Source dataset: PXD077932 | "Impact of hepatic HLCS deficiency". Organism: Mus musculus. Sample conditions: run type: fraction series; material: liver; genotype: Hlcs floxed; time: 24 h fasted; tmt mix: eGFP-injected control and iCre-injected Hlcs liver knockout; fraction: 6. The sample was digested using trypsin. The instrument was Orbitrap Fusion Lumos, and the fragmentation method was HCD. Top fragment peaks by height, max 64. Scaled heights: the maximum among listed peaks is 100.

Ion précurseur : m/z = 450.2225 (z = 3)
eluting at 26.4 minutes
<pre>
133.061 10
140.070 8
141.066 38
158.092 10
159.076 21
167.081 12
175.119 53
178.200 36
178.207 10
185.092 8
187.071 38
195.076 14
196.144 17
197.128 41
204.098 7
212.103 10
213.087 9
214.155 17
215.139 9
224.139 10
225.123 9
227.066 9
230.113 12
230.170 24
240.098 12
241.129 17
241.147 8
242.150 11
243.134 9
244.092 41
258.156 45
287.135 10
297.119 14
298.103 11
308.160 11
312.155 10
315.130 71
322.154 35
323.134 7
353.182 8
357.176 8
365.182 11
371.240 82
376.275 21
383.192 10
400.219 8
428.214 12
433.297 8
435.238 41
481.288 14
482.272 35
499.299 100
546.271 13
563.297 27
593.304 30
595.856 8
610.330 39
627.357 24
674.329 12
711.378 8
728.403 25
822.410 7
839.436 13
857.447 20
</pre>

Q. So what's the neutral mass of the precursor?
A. A neutral mass of 1347.646 Da follows from (m/z − 1.00728) × 3.

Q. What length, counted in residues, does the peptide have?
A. A total of 11 residues.

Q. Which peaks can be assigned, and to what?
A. y1 +R = 175.119, y2 +M[Oxidation] = 322.154, y3 +L = 435.238, y4 +Q = 563.297, b2 +AD = 187.071, b3 +Q = 315.130, b4 +I = 428.214, y1-NH3 = 158.092, y2-CH4SO = 258.156, y3-CH4SO = 371.240, y4-CH4SO = 499.299, y4-NH3 = 546.271, y5-CH4SO = 627.357, y5-NH3 = 674.329, y6-CH4SO = 728.403, y7-CH4SO = 857.447, b3-H2O = 297.119, b3-NH3 = 298.103, a2 = 159.076, a3 = 287.135, a4 = 400.219, internal-DQI = 357.176

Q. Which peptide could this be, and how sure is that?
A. ADQIETQQLM[Oxidation]R
Confidence: near certain
Alternatives: n/a

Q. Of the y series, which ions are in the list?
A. y1, y2, y3 and y4.

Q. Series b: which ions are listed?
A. b2, b3 and b4.

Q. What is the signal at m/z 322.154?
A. m/z 322.154 = y2; the last 2 residues (MR), charge 1+.

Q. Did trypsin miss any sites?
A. No missed cleavages.